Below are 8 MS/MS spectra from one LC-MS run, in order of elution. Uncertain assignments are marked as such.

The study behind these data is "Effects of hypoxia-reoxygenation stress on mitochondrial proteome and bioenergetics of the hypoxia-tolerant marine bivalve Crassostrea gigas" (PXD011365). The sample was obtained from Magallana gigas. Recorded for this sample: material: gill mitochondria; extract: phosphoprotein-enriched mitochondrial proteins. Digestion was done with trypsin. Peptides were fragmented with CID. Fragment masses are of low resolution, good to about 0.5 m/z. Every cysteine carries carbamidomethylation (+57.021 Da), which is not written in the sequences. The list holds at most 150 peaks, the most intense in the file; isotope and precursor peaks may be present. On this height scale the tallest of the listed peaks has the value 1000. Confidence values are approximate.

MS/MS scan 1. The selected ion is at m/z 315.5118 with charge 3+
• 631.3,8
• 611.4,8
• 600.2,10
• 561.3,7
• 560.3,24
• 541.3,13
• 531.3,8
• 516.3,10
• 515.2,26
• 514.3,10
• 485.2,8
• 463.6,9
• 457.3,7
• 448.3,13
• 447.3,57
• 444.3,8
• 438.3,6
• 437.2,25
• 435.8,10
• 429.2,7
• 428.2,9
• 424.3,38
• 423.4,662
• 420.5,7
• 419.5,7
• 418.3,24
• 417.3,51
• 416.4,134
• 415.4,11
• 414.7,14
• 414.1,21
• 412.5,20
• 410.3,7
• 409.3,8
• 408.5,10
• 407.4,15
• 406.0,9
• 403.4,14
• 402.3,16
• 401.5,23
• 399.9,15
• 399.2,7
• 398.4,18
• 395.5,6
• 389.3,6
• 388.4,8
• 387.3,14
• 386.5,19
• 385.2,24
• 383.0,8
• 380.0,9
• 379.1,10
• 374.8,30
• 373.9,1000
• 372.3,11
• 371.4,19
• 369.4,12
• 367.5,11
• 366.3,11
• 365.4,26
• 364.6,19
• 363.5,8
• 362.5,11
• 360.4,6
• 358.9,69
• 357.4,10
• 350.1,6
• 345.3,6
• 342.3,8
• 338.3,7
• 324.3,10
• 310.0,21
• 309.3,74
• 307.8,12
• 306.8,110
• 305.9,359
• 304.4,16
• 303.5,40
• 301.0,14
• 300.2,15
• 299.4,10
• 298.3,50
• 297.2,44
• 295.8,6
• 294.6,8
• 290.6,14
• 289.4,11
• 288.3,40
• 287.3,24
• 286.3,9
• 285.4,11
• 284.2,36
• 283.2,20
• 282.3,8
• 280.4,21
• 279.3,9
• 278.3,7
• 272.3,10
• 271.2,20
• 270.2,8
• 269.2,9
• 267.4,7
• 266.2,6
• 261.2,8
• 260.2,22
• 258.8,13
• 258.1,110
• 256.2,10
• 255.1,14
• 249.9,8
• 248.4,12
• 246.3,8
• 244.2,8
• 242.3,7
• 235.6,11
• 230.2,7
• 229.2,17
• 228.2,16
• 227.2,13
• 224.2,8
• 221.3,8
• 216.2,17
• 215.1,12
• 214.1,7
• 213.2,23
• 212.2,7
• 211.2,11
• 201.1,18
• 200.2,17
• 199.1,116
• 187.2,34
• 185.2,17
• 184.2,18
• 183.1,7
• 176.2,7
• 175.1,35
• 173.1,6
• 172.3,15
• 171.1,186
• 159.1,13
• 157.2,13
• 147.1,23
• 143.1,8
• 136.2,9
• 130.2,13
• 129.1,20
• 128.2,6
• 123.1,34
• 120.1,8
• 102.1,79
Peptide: unassigned

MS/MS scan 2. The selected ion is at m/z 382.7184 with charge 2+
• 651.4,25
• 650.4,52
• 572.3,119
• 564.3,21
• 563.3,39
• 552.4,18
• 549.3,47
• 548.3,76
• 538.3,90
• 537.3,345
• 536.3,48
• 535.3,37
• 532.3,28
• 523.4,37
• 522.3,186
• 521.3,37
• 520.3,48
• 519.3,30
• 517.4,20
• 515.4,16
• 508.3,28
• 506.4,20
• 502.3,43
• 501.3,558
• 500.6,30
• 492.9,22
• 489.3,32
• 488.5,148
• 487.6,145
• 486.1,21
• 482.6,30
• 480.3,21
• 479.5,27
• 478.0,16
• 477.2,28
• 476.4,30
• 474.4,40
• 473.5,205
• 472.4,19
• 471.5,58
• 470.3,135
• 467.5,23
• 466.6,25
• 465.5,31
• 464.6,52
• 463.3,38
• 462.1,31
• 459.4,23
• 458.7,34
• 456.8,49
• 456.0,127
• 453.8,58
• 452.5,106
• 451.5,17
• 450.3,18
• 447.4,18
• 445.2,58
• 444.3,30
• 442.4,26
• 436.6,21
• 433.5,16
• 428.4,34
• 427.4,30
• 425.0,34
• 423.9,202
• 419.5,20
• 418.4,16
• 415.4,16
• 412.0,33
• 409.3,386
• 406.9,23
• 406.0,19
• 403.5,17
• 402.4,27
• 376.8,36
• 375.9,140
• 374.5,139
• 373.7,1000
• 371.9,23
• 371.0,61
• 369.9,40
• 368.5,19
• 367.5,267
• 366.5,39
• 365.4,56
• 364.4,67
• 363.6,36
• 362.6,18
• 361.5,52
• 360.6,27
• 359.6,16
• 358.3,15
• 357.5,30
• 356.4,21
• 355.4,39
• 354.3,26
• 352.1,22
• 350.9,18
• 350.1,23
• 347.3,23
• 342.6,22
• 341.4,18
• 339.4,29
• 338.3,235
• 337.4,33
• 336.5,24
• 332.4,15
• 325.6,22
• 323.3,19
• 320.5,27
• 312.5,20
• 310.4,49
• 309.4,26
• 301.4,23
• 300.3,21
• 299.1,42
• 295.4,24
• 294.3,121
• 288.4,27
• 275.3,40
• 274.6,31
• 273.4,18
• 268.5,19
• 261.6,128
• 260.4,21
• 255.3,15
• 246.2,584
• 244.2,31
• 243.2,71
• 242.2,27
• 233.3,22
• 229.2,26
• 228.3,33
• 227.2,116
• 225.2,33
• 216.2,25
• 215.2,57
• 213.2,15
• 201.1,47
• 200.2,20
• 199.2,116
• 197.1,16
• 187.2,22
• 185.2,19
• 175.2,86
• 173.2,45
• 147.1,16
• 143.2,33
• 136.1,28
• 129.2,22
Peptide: unassigned

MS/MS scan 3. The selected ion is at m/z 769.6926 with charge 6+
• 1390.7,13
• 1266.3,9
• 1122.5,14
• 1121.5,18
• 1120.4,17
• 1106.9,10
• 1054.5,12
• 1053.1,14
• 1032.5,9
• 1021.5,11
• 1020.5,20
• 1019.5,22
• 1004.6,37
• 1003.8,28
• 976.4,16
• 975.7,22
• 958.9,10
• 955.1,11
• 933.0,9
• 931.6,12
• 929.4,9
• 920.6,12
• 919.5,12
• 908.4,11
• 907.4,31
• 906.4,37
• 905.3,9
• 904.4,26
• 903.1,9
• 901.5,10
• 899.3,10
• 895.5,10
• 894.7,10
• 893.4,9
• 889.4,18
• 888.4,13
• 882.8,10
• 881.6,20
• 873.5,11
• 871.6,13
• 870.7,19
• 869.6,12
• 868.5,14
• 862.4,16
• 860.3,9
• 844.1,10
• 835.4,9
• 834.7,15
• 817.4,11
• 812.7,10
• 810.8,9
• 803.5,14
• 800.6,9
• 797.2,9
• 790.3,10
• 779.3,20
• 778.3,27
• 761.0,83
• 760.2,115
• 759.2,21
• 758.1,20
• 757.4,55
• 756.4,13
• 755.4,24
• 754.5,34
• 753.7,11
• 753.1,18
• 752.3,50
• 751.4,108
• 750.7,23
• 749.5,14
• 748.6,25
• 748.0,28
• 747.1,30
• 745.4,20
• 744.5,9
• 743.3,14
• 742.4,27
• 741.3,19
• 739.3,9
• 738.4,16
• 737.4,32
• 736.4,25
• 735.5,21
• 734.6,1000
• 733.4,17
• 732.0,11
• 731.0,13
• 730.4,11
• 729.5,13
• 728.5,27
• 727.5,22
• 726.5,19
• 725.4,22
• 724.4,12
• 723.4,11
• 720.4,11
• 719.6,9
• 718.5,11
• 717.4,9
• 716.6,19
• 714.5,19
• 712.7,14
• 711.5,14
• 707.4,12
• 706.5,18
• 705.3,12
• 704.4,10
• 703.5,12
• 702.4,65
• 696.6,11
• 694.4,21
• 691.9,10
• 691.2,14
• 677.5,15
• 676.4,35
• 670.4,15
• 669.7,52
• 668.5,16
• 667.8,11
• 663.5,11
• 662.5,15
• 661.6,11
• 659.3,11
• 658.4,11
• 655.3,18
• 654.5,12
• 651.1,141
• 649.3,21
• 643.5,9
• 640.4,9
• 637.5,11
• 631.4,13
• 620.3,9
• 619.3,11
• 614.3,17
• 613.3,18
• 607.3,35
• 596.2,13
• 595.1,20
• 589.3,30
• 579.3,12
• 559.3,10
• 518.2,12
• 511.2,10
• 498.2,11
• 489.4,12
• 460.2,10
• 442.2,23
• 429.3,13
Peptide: none found

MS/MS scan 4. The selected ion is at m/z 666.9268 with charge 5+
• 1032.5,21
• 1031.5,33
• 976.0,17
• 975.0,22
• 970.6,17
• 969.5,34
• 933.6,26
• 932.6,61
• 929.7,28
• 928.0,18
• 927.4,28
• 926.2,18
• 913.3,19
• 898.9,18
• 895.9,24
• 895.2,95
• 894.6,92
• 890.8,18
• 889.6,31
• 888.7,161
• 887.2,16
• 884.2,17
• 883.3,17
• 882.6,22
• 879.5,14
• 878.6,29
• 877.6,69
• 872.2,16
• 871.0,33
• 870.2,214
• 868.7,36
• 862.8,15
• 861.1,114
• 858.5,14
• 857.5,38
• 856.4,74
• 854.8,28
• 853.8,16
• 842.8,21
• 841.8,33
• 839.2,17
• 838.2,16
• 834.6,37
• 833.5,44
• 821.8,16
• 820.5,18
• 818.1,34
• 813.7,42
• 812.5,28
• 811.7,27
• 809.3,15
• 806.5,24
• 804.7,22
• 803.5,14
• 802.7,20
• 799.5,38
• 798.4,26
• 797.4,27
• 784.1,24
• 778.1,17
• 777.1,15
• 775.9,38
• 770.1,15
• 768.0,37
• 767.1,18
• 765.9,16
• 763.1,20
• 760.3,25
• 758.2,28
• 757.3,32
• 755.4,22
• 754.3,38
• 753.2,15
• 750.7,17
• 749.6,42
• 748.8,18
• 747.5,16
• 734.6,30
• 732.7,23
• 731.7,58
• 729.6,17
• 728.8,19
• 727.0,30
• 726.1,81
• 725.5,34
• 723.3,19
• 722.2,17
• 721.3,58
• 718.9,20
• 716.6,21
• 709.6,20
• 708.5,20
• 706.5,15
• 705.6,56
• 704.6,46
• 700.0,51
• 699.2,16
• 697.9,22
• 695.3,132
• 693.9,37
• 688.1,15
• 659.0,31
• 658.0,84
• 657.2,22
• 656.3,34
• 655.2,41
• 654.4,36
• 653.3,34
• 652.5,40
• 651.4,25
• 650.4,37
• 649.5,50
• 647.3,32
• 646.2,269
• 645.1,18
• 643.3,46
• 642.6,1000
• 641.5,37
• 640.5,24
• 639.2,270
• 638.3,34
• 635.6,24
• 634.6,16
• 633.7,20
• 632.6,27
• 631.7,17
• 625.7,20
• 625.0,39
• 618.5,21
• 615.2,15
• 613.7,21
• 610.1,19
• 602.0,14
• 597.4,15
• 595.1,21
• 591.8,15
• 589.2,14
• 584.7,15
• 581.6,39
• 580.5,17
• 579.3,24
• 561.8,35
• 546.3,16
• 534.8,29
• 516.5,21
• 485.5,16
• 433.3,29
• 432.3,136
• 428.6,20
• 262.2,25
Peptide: not identified

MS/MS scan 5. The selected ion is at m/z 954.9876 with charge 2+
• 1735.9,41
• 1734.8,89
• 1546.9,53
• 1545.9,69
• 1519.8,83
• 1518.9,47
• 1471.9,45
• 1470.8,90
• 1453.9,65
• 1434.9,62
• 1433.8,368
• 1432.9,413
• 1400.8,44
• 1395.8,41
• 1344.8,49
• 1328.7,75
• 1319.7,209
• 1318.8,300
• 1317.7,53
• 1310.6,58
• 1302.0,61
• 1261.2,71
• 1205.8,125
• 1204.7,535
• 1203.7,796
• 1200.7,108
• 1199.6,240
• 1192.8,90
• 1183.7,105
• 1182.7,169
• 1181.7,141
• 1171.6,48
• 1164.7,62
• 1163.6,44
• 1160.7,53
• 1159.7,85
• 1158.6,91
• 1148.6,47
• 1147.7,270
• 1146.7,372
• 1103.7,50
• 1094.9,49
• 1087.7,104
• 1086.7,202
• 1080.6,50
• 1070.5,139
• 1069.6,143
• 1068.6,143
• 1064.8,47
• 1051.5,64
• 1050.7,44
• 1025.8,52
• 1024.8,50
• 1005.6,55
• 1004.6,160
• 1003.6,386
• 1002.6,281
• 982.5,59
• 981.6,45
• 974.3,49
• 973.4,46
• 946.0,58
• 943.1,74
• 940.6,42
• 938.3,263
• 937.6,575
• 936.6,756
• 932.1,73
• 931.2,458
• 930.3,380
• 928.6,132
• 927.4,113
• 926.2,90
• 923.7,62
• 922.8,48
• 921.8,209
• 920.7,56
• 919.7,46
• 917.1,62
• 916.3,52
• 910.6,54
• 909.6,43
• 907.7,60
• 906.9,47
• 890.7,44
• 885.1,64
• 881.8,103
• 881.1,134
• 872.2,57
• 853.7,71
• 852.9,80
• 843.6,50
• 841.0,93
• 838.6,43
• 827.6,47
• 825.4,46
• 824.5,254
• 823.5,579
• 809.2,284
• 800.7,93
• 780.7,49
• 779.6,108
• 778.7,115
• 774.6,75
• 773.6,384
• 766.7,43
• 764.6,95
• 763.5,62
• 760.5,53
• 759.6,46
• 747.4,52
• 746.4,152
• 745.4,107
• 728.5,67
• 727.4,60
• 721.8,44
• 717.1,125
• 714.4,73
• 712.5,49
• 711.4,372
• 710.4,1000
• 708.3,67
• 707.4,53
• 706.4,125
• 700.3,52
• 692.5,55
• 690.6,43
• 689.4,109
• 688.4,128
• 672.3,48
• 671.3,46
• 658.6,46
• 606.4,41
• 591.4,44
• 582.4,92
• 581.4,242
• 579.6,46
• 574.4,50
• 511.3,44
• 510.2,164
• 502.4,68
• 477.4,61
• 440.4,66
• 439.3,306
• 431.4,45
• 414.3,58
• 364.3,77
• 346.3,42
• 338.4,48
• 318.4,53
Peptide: unidentified

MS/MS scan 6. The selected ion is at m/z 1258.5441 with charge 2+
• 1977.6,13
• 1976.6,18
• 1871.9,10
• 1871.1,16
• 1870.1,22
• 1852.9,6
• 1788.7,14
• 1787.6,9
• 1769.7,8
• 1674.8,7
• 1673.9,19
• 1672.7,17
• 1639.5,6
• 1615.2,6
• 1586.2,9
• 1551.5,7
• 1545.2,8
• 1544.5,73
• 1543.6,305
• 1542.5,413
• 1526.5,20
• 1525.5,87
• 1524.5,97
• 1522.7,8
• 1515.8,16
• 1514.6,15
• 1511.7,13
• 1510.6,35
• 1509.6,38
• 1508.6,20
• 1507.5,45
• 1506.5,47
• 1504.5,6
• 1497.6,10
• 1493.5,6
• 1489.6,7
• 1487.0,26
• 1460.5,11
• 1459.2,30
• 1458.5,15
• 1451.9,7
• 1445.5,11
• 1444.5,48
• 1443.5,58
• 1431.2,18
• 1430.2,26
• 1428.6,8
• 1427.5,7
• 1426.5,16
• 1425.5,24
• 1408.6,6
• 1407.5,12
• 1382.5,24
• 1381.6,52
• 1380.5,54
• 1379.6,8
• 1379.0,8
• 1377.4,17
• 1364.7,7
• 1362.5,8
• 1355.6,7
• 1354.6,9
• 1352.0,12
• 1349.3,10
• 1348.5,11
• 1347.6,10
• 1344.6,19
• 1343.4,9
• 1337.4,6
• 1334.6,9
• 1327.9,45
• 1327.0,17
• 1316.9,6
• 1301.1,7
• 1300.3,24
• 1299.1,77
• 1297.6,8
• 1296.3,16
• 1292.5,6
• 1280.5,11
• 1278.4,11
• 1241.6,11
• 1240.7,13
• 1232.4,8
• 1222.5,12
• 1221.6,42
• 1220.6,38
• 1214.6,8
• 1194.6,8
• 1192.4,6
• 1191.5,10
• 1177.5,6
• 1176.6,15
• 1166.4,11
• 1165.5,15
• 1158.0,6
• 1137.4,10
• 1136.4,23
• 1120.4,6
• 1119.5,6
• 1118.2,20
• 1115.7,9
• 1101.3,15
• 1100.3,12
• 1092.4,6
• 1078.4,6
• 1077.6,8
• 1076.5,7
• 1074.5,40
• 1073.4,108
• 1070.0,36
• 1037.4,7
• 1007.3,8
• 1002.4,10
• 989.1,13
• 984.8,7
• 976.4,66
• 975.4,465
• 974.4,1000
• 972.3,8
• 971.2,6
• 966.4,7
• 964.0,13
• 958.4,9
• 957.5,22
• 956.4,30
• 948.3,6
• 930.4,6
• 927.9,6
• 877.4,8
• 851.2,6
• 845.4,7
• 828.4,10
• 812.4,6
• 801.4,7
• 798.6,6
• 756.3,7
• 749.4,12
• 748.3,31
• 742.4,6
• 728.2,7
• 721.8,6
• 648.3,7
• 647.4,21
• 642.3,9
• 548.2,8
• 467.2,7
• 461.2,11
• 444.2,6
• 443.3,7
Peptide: DYVYSTDYECFVPETWQWK (confidence 99%)
Modifications: only the fixed ones | Calculated mass: 2515.0678 Da | Order taken from the database: D1-V3, Y4-Y8, P13-E14, W16-K19
Fragment assignments: 647.4 y4, 748.3 y5, 974.4 y7, 1073.4 y8, 1220.6 y9, 1380.5 y10, 1509.6 y11, 1070.0 y16++, 1136.4 b9, 1443.5 b11, 1542.5 b12, 956.4 y7-H2O, 1118.2 b9-H2O, 1425.5 b11-H2O, 1524.5 b12-H2O, 648.3 y4 isotope, 749.4 y5 isotope, 957.5 y7-H2O isotope, 975.4 y7 isotope, 1074.5 y8 isotope, 1137.4 b9 isotope, 1381.6 y10 isotope, 1426.5 b11-H2O isotope, 1444.5 b11 isotope, 1510.6 y11 isotope, 1525.5 b12-H2O isotope, 1543.6 b12 isotope

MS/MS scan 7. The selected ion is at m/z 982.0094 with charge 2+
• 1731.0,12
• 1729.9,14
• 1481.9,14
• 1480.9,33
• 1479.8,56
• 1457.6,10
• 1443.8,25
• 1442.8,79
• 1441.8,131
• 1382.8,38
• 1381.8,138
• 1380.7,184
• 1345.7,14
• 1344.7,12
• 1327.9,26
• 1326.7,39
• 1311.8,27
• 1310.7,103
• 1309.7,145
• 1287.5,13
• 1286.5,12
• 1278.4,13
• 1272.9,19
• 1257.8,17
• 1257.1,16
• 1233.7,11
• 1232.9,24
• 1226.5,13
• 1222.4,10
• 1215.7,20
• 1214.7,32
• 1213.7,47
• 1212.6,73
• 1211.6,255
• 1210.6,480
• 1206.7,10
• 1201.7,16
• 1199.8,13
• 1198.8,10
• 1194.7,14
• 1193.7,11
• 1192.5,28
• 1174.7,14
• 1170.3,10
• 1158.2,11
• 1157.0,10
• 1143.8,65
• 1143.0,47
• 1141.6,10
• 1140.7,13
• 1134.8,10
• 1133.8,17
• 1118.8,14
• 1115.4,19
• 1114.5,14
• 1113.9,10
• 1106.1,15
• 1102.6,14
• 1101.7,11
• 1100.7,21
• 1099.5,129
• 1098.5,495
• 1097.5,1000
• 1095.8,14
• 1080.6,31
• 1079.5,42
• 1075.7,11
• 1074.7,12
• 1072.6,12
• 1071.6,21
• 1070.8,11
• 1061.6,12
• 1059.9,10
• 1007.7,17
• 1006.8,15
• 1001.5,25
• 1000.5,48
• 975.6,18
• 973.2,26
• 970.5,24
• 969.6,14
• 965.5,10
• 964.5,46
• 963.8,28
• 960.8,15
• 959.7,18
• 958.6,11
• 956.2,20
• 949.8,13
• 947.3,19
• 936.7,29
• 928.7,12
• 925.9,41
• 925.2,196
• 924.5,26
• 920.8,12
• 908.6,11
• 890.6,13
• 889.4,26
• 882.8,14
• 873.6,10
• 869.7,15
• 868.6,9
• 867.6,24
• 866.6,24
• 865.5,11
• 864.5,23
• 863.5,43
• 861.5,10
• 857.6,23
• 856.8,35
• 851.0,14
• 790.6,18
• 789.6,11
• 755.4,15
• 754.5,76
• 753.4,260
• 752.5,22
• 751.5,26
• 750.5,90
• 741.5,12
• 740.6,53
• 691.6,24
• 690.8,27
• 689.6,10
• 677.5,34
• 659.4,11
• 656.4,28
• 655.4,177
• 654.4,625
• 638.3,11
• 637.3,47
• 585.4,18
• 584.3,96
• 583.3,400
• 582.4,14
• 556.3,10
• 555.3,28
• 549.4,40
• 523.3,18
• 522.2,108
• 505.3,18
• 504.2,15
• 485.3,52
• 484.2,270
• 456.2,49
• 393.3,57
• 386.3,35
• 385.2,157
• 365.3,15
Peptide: [Gln->pyro-Glu]-QLCVVAVLPHILDCQSK (confidence 99%)
Modifications: cyclisation to pyroglutamate on the N-terminus | Calculated mass: 1962.0067 Da | Order taken from the database: Q1-C3, C14-K17
Fragment assignments: 522.2 y4, 750.5 y6, 863.5 y7, 1000.5 y8, 1097.5 y9, 549.4 y9++, 1210.6 y10, 1309.7 y11, 1380.7 y12, 1479.8 y13, 385.2 b3, 484.2 b4, 583.3 b5, 654.4 b6, 753.4 b7, 866.6 b8, 1213.7 b11, 1326.7 b12, 1441.8 b13, 1079.5 y9-H2O, 1192.5 y10-H2O, 456.2 a4, 555.3 a5, 386.3 b3 isotope, 485.3 b4 isotope, 523.3 y4 isotope, 584.3 b5 isotope, 655.4 b6 isotope, 751.5 y6 isotope, 754.5 b7 isotope, 864.5 y7 isotope, 1001.5 y8 isotope, 1080.6 y9-H2O isotope, 1098.5 y9 isotope, 1211.6 y10 isotope, 1214.7 b11 isotope, 1310.7 y11 isotope, 1327.9 b12 isotope, 1381.8 y12 isotope, 1442.8 b13 isotope, 1480.9 y13 isotope

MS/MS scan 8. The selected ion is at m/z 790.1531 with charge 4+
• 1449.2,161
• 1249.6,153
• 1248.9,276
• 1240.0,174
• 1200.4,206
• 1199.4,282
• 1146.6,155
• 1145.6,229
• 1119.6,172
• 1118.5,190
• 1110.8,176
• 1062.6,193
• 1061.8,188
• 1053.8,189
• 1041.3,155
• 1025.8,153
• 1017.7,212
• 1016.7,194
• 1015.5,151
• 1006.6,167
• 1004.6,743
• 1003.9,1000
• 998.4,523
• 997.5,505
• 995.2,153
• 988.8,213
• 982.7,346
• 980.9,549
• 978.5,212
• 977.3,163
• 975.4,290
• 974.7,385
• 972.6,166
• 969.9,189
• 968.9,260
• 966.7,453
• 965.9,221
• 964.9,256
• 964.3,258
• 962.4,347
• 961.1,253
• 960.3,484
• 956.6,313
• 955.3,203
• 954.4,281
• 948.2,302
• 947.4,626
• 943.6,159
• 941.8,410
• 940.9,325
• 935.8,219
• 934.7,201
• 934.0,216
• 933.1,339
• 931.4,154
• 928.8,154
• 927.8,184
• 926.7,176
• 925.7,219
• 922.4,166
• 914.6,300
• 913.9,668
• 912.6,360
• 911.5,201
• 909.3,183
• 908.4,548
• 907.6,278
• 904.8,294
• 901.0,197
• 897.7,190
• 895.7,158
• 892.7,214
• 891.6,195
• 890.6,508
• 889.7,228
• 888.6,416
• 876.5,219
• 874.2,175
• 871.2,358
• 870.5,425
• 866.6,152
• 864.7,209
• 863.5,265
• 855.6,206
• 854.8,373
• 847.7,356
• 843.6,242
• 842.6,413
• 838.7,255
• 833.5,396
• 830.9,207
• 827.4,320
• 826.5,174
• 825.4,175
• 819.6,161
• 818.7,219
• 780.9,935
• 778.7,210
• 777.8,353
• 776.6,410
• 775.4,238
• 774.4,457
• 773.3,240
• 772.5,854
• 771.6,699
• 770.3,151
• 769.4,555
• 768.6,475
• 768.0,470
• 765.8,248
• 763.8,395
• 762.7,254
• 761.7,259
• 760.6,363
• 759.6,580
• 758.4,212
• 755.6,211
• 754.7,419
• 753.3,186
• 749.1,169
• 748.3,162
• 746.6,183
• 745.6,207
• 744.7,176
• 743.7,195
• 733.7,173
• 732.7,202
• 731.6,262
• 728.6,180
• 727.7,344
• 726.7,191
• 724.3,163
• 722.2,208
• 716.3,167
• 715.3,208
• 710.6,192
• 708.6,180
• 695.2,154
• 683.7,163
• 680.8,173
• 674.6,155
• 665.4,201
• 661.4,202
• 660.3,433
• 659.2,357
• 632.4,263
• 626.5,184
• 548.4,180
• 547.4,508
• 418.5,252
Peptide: no confident match